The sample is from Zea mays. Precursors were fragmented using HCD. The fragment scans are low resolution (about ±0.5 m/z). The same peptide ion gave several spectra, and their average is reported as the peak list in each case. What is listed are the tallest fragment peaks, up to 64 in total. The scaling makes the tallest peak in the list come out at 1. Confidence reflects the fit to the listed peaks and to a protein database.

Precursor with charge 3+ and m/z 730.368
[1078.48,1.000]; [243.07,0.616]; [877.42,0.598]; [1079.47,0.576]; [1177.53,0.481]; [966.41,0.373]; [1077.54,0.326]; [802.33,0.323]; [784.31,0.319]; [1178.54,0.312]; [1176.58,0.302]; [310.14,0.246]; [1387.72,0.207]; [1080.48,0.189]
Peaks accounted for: 1078.48 [y10], 1177.53 [y11 +V], 1387.72 [y13 +PL], 243.07 [b2 +IE], 802.33 [b7], 784.31 [b7-H2O or b15-H2O++], 1079.47 [y10 isotope], 1178.54 [y11 isotope]
Proposed sequence: IESVPEM[Oxidation]PLVISDSAESIEK, probability 60%